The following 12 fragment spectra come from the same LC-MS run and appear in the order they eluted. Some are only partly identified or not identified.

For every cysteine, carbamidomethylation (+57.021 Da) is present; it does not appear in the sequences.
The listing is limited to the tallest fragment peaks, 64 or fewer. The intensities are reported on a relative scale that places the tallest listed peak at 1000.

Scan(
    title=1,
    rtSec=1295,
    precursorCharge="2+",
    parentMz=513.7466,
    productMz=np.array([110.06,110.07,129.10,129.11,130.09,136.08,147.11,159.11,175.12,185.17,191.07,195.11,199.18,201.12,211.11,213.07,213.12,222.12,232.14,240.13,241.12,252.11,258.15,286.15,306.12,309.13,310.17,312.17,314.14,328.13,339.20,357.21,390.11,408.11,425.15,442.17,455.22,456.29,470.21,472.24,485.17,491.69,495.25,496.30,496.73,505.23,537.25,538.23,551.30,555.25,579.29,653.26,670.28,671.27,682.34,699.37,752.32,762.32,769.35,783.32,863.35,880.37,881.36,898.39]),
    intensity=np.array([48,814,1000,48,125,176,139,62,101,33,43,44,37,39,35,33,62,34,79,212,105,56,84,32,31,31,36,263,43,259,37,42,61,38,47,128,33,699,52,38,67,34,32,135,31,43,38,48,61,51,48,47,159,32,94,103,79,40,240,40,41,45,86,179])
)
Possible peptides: {"KEVDINHGD": "99%"}
Calculated mass: 1025.4778 Da
Peptide ends: one end was not made by the enzyme
Residues whose order the peaks leave open: G8-D9
Interpreted peaks:
- y2 +GD, 191.07
- y3 +H, 328.13
- y4 +N, 442.17
- y5 +I, 555.25
- y6 +D, 670.28
- y7 +V, 769.35
- y8 +E, 898.39
- b2 +KE, 258.15
- b3 +V, 357.21
- b4 +D, 472.24
- b6 +IN, 699.37
- y5-H2O, 537.25
- y5-NH3, 538.23
- y6-NH3, 653.26
- y7-NH3, 752.32
- y8-H2O, 880.37
- y8-NH3, 881.36
- b2-H2O, 240.13
- b2-NH3, 241.12
- b3-H2O, 339.20
- b4-NH3, 455.22
- b6-NH3, 682.34
- precursor-NH3^2+, 505.23
- internal NH, 252.11
- internal NHG, 309.13
- immonium H, 110.07

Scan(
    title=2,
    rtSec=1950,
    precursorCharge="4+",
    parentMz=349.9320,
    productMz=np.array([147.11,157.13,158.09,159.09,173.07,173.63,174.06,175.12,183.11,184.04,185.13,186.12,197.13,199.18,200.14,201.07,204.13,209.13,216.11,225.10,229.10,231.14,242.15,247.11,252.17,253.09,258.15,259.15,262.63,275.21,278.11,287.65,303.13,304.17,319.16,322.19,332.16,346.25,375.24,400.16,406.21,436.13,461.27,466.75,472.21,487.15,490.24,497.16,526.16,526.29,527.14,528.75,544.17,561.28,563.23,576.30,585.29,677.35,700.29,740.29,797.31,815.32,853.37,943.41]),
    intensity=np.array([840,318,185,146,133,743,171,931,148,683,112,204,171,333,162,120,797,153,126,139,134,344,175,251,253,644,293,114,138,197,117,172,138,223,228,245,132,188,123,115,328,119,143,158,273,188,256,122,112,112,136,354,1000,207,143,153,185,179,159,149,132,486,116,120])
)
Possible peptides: {"VGALLKDHEDN(deam)GK": "99%"}
Calculated mass: 1395.6994 Da
Residues whose order the peaks leave open: V1-A3, E9-D10
Interpreted peaks:
- y1 +K, 147.11
- y2 +G, 204.13
- y3 +N(deam), 319.16
- y5 +ED, 563.23
- y6 +H, 700.29
- y7 +D, 815.32
- y8 +K, 943.41
- y8^2+, 472.21
- y9^2+ +L, 528.75
- y10^2+ +L, 585.29
- y2-H2O, 186.12
- y7-H2O, 797.31
- a3, 200.14
- internal GAL, 242.15

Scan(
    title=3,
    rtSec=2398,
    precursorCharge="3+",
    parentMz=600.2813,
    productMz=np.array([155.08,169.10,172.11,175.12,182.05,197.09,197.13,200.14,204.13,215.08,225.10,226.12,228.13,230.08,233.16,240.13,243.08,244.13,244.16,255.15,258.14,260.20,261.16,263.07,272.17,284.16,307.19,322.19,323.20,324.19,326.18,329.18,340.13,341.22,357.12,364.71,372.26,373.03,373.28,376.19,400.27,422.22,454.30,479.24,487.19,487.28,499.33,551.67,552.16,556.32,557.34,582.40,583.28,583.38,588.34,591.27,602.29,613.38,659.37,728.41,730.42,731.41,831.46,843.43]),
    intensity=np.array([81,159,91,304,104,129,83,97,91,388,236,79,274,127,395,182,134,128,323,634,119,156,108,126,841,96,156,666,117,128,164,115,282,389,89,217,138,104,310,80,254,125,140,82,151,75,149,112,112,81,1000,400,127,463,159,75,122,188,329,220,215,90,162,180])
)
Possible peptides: {"IFDM(ox)SGGDQTAATDKPK as its M+1 isotope": "85%"}
Calculated mass: 1796.8251 Da
Residues whose order the peaks leave open: I1-F2, M4-Q9, P16-K17
Interpreted peaks:
- y2 +PK, 244.16
- y3 +K, 372.26
- y4 +D, 487.28
- y5 +T, 588.34
- y6 +A, 659.37
- y7 +A, 730.42
- y8 +T, 831.46
- b2 +IF, 261.16
- b3 +D, 376.19
- a2, 233.16

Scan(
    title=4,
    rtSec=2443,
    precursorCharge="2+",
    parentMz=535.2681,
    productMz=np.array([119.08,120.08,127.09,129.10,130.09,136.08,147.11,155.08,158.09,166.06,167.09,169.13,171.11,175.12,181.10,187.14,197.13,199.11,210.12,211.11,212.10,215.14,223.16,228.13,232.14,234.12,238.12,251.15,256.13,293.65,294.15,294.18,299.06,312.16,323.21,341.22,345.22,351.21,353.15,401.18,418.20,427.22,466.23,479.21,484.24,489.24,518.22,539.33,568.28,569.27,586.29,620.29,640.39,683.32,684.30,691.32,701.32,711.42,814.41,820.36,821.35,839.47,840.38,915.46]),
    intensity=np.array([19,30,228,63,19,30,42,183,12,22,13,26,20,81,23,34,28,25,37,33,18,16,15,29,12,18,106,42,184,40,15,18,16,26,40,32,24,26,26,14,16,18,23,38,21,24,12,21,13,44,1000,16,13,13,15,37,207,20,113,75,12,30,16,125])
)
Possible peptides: {"GPTLDPANER": "99%"}
Calculated mass: 1068.5200 Da
Peptide ends: one end was not made by the enzyme
Residues whose order the peaks leave open: G1-P2, N8-E9
Interpreted peaks:
- y1 +R, 175.12
- y3 +NE, 418.20
- y4 +A, 489.24
- y5 +P, 586.29
- y5^2+, 293.65
- y6 +D, 701.32
- y7 +L, 814.41
- y8 +T, 915.46
- b2 +GP, 155.08
- b3 +T, 256.13
- b5 +LD, 484.24
- y1-NH3, 158.09
- y3-NH3, 401.18
- y5-H2O, 568.28
- y5-NH3, 569.27
- y6-NH3, 684.30
- b3-H2O, 238.12
- b4-H2O, 351.21
- b5-H2O, 466.23
- a2, 127.09
- a3, 228.13
- internal PT-CO, 171.11
- internal PT-H2O, 181.10
- internal TL-CO, 187.14
- internal TL-H2O, 197.13
- internal PT, 199.11
- internal TL, 215.14
- internal PTLD, 427.22

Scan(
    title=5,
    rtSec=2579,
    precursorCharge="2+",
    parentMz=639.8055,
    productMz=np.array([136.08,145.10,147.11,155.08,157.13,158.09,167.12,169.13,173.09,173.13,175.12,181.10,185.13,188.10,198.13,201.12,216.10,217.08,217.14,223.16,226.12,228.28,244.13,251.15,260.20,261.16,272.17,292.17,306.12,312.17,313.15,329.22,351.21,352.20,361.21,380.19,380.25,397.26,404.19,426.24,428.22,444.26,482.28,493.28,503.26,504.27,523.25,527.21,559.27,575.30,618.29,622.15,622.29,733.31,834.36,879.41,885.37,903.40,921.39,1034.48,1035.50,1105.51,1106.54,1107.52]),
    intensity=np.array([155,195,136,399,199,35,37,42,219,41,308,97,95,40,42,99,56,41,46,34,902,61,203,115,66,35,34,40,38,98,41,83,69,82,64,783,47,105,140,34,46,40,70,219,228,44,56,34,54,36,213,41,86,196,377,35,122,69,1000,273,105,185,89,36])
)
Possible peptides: {"ATALSTDDVGGDR as its M+1 isotope": "99%"}
Calculated mass: 1276.5895 Da
Residues whose order the peaks leave open: A1-T2, G10-D12
Interpreted peaks:
- y1 +R, 175.12
- y4 +GGD, 404.19
- y5 +V, 503.26
- y6 +D, 618.29
- y7 +D, 733.31
- y8 +T, 834.36
- y9 +S, 921.39
- y10 +L, 1034.48
- y11 +A, 1105.51
- b2 +AT, 173.09
- b3 +A, 244.13
- y1-NH3, 158.09
- b2-H2O, 155.08
- b3-H2O, 226.12
- b5-H2O, 426.24
- a2, 145.10
- internal AL-CO, 157.13
- internal LS-CO, 173.13
- internal AL, 185.13
- internal LS, 201.12
- internal TD, 217.08

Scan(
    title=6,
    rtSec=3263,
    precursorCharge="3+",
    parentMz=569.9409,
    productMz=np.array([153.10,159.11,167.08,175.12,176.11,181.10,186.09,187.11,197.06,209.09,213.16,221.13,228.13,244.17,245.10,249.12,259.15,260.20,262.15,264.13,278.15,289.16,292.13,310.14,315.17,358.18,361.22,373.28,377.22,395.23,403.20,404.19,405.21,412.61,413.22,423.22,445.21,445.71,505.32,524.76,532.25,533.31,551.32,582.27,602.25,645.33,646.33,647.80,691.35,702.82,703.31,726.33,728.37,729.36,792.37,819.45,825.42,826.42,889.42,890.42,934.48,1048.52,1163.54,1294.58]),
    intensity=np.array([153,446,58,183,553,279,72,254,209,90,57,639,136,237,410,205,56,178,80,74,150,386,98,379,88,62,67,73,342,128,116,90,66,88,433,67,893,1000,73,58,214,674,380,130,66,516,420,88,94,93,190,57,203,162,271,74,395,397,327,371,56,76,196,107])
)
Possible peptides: {"VSVQMN(deam)NDKNEGLMK": "85%"}
Calculated mass: 1706.7968 Da
Residues whose order the peaks leave open: V1-S2, V3-Q4, N10-L13, M14-K15
Interpreted peaks:
- y2 +MK, 278.15
- y6, 691.35
- y7 +K, 819.45
- y8 +D, 934.48
- y9 +N, 1048.52
- y9^2+, 524.76
- y10 +N(deam), 1163.54
- y10^2+, 582.27
- y11 +M, 1294.58
- y11^2+, 647.80
- b2 +VS, 187.11
- y12-H2O^2+, 702.82
- y12-NH3^2+, 703.31
- a2, 159.11

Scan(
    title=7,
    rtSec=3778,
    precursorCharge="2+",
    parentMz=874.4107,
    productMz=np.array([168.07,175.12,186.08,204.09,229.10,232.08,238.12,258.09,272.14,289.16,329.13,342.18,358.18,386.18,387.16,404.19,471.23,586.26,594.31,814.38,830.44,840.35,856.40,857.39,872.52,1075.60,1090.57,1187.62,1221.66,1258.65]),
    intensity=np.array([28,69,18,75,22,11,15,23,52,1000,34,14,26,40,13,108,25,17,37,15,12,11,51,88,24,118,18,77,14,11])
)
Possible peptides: {"CAPCAPPYSAANAVAAR as its M+1 isotope": "90%"}
Calculated mass: 1745.7978 Da
Residues whose order the peaks leave open: C1-A2, P7-Y8, S9-A16
Interpreted peaks:
- y1 +R, 175.12
- y9, 830.44
- y11 +PY, 1090.57
- y12 +P, 1187.62
- y12^2+, 594.31
- y13 +A, 1258.65
- b2 +CA, 232.08
- b3 +P, 329.13

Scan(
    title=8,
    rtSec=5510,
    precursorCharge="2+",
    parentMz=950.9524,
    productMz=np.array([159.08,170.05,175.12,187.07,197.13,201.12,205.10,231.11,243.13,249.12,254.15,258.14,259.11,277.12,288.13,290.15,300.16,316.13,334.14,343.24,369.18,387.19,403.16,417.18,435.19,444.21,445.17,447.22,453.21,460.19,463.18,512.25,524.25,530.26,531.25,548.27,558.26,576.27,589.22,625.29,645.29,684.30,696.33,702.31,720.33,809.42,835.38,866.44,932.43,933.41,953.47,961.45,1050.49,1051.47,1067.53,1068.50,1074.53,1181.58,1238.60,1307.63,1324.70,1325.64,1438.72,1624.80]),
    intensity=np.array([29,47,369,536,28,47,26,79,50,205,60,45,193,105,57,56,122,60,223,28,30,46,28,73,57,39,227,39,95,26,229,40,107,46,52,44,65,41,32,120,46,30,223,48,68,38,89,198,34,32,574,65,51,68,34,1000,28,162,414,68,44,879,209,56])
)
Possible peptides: {"EFGEISGIN(deam)SGIATAYDR": "99%"}
Calculated mass: 1899.8850 Da
Residues whose order the peaks leave open: E1-F2
Interpreted peaks:
- y1 +R, 175.12
- y2 +D, 290.15
- y3 +Y, 453.21
- y4 +A, 524.25
- y5 +T, 625.29
- y6 +A, 696.33
- y7 +I, 809.42
- y8 +G, 866.44
- y9 +S, 953.47
- y10 +N(deam), 1068.50
- y11 +I, 1181.58
- y12 +G, 1238.60
- y13 +S, 1325.64
- y14 +I, 1438.72
- y16 +GE, 1624.80
- b2 +EF, 277.12
- b3 +G, 334.14
- b4 +E, 463.18
- b5 +I, 576.27
- b7 +SG, 720.33
- y10-H2O, 1050.49
- y10-NH3, 1051.47
- y13-H2O, 1307.63
- b2-H2O, 259.11
- b3-H2O, 316.13
- b4-H2O, 445.17
- b5-H2O, 558.26
- b6-H2O, 645.29
- b7-H2O, 702.31
- a2, 249.12
- a4, 435.19
- a5, 548.27
- internal GE-CO, 159.08
- internal GE, 187.07
- internal IS, 201.12
- internal FG, 205.10
- internal EI, 243.13
- internal ISG, 258.14
- internal GEI, 300.16
- internal GEIS, 387.19
- internal FGEI, 447.22

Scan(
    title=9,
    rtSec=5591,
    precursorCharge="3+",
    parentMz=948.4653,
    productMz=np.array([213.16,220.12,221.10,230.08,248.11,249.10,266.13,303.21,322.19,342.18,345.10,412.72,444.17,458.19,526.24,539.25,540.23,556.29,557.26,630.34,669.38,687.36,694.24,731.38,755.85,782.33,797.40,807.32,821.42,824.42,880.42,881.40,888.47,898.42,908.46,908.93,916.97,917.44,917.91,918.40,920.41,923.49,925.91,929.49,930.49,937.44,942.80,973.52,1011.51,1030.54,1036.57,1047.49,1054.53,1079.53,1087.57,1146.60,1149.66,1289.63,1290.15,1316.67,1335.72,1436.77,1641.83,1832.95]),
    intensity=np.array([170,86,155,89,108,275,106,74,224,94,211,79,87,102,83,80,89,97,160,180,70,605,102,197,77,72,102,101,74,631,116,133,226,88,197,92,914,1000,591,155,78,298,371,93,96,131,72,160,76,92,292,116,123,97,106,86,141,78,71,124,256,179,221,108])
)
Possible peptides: {"QHSQDDIIQHPLDYVEQQIH(ox)QQK": "40%"}
Interpreted peaks:
- y4, 556.29
- y5 +I, 669.38
- y8 +EQQ, 1054.53
- y10 +YV, 1316.67
- y13 +PLD, 1641.83
- y13^2+, 821.42
- y21^2+, 1289.63
- b2 +QH, 266.13
- b8, 937.44
- y4-NH3, 539.25
- y7-NH3, 908.46
- b2-H2O, 248.11
- b2-NH3, 249.10
- b6-NH3, 694.24
- b7-NH3, 807.32
- b8-NH3, 920.41
- b9-H2O, 1047.49
- b13-NH3^2+, 755.85
- precursor-NH3^3+, 942.80

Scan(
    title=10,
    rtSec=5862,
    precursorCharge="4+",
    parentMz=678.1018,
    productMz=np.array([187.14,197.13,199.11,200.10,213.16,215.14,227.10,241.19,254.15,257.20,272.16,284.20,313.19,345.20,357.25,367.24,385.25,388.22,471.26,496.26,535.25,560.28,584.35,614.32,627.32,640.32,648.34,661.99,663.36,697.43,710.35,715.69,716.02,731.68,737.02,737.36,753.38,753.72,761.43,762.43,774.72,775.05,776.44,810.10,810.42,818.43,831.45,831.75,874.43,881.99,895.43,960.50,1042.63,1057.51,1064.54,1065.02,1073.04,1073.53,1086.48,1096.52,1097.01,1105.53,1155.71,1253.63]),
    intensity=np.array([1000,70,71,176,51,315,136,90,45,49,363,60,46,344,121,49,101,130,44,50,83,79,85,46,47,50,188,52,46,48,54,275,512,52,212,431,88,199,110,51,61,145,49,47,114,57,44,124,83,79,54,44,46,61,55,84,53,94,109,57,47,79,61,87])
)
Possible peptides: {"TLGILPEIGFQM(ox)RDEVSDNRFPR as its M+3 isotope": "80%"}
Interpreted peaks:
- y5^2+, 345.20
- y9^2+, 560.28
- y18^3+, 737.02
- y19^3+ +L, 774.72
- b2 +TL, 215.14
- b3 +G, 272.16
- b4 +I, 385.25
- y18-NH3^2+, 1096.52
- b2-H2O, 197.13
- b3-H2O, 254.15
- b4-H2O, 367.24
- b19-H2O^2+, 1057.51
- a2, 187.14
- a4, 357.25
- internal LGI, 284.20
- y18^3+ isotope, 737.36
- y19^3+ isotope, 775.05

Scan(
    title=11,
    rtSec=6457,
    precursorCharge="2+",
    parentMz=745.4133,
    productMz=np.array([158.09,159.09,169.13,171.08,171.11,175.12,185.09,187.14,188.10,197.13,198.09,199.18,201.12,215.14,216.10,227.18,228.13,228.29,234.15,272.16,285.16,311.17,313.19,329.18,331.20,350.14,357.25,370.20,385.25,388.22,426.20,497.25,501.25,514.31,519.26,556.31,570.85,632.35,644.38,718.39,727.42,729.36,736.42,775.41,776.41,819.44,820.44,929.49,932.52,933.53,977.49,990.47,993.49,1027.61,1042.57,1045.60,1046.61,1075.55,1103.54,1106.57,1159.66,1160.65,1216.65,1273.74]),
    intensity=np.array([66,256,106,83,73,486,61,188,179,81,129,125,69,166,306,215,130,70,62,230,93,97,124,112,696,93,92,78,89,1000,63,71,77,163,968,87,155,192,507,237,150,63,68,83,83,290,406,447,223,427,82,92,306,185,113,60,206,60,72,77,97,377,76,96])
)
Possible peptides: {"NTLNLITPFEAVR as its M+2 isotope": "90%"}
Calculated mass: 1486.8144 Da
Residues whose order the peaks leave open: N1-T2, P8-V12
Interpreted peaks:
- y1 +R, 175.12
- y6, 718.39
- y7 +T, 819.44
- y8 +I, 932.52
- y9 +L, 1045.60
- y10 +N, 1159.66
- b2 +NT, 216.10
- b3 +L, 329.18
- b5 +NL, 556.31
- y1-NH3, 158.09
- b2-H2O, 198.09
- b3-H2O, 311.17
- b4-NH3, 426.20
- a2, 188.10
- y7 isotope, 820.44
- y8 isotope, 933.53
- y9 isotope, 1046.61
- y10 isotope, 1160.65

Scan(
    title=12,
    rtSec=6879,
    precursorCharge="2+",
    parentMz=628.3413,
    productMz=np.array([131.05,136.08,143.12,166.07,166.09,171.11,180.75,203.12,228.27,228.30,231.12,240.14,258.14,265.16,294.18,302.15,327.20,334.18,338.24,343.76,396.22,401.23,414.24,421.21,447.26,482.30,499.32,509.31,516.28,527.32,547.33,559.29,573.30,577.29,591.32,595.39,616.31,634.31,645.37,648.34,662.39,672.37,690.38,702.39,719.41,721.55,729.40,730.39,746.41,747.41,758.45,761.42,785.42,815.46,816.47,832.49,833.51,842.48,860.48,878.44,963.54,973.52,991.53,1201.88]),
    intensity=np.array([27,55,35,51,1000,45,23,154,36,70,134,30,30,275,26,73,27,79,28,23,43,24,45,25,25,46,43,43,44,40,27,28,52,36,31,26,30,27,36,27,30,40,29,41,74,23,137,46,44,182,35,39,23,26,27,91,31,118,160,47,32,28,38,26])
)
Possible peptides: {"IGVGSLYGLMVF": "99%"}
Calculated mass: 1254.6682 Da
Peptide ends: one end was not made by the enzyme
Residues whose order the peaks leave open: I1-G2, V3-G4
Interpreted peaks:
- y1 +F, 166.09
- y2 +V, 265.16
- b2 +IG, 171.11
- b4 +VG, 327.20
- b5 +S, 414.24
- b6 +L, 527.32
- b7 +Y, 690.38
- b8 +G, 747.41
- b9 +L, 860.48
- b10 +M, 991.53
- b5-H2O, 396.22
- b6-H2O, 509.31
- b7-H2O, 672.37
- b8-H2O, 729.40
- b9-H2O, 842.48
- b10-H2O, 973.52
- a2, 143.12
- a6, 499.32
- a7, 662.39
- a8, 719.41
- a9, 832.49
- internal MV-CO, 203.12
- internal MV, 231.12
- internal GLM, 302.15
- internal LYG, 334.18
- internal GSLY, 421.21
- internal LYGL, 447.26
- immonium Y, 136.08

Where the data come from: Species: Bombyx mori. Sample conditions: material: whole animal; time: egg, freshly laid (white); stage: egg. Proteolysis: trypsin. MS instrument: Orbitrap Exploris 480 | fragmentation: HCD.